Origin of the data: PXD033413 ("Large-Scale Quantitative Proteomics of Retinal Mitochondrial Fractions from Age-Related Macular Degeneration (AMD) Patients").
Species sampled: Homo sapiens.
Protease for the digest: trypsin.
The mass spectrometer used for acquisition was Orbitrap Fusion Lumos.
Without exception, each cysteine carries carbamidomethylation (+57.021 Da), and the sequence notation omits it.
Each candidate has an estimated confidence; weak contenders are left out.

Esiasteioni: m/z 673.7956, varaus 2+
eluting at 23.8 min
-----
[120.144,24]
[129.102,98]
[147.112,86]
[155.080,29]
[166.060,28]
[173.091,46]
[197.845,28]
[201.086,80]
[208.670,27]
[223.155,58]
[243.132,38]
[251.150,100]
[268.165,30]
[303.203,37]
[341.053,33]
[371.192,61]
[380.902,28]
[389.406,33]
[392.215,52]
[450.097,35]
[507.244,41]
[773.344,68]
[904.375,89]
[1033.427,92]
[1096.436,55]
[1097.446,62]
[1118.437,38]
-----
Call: EAIEMHEN[+0.9840]GSTK 0.98
Molecular formula: C54H87N15O23S; Protein match: Protein HEG homolog 1 (HEG1, Q9ULI3); Protein positions: 1310-1321; Taxon: Homo sapiens
Assignments: {"129.10": "y1-H2O+", "147.11": "y1+", "173.09": "a2+", "201.09": "b2+", "392.22": "y4+", "507.24": "y5+", "773.34": "y7+", "904.38": "y8+", "1033.43": "y9+"}